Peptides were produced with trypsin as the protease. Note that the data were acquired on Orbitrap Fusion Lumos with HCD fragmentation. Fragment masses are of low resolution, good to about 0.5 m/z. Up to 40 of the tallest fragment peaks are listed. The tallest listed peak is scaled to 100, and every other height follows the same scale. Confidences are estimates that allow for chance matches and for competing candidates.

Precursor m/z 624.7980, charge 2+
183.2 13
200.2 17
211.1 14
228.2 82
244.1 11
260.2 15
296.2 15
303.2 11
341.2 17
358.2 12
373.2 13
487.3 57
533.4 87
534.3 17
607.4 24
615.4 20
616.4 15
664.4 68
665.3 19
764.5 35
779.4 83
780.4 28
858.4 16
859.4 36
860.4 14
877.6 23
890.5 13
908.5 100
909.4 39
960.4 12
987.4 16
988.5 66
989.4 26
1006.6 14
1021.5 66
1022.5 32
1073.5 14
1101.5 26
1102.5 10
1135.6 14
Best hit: LNIEDMPSSSR
Confidence: 99%
Modified residues: none | Formula: C50H85N15O20S | Calculated monoisotopic mass: 1247.5816 Da | Explained intensity: 60% | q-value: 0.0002 | Stretches of unproven order: P7-S9, S10-R11
Peak annotations:
- 200.2: a2
- 211.1: b2-17
- 228.2: b2
- 244.1: y2-18
- 341.2: b3
- 533.4: y5
- 534.3: y5 isotope
- 664.4: y6
- 665.3: y6 isotope
- 779.4: y7
- 780.4: y7 isotope
- 890.5: y8-18
- 908.5: y8
- 909.4: y8 isotope
- 987.4: b9
- 1021.5: y9
- 1022.5: y9 isotope
- 1135.6: y10